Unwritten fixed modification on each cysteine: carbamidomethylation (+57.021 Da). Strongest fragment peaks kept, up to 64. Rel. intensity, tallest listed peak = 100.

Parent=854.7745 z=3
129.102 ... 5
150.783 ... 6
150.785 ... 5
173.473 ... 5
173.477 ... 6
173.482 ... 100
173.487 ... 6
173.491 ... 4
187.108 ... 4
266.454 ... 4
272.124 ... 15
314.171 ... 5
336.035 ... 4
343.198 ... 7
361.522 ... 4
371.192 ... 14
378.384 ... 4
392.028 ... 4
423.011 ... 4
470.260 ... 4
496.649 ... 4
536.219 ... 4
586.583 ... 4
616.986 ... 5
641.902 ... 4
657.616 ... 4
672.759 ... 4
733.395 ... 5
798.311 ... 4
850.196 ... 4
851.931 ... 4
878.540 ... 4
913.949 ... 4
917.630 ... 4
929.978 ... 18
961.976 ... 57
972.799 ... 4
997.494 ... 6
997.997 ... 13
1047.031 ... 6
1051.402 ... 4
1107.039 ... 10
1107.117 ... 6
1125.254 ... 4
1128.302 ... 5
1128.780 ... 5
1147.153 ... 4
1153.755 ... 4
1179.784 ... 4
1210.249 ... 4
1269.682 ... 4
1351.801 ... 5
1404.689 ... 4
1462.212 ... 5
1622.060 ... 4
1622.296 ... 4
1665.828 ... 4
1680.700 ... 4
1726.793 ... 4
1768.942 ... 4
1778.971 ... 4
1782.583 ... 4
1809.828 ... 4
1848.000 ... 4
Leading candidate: GVDVVVAPPFIYIDYVM(+15.99)QHLDR
Probability correct: 0.60
Close rivals: other, probability 0.40
Precursor neutral mass: 2561.302 Da
Explained peaks: 961.976 y15^2, 997.494 y16^2, 1047.031 y17^2, 272.124 b3, 371.192 b4, 470.260 b5, 1404.689 y11-CH4SO, 929.978 y15-CH4SO^2, 129.102 a2, 343.198 a4, 314.171 internal VDV, 997.997 y16^2 iso1

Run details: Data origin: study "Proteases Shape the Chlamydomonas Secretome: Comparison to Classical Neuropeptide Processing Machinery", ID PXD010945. The sample analysed here came from Chlamydomonas reinhardtii. Conditions of this sample: material: soluble secretome of mating gametes; extract: SDS-PAGE gel slice, tryptic digest. Protease for the digest: trypsin. Acquisition: HCD on Orbitrap Fusion.